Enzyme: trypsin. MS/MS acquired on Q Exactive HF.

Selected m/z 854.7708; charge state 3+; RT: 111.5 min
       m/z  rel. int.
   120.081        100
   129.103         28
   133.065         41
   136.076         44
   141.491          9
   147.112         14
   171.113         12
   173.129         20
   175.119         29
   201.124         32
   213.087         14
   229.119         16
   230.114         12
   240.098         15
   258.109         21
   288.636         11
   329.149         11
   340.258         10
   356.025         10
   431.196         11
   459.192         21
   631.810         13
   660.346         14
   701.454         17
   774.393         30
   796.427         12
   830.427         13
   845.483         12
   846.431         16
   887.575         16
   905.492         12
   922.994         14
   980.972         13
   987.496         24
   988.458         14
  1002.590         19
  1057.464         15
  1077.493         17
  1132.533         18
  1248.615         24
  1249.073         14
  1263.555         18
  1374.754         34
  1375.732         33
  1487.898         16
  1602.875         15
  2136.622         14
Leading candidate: QEAFLENQDLGDSLDSVEALIKK
ID confidence: good
Calculated mass: 2561.2861 Da; Explained intensity: 38%; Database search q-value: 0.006; Stretches of unproven order: Q1-E2, F4-L5, N7-Q8, D9-L10, G11-L14, D15-V17, E18-K22
Matched peaks: 120.081 is imm(F); 129.103 is y1-H2O; 147.112 is y1; 230.114 is a2; 240.098 is b2-H2O; 258.109 is b2; 329.149 is b3; 459.192 is b4-NH3; 701.454 is y6; 922.994 is y17^2; 987.496 is y18^2; 1002.590 is y9; 1057.464 is b9-H2O; 1374.754 is y13; 1602.875 is y15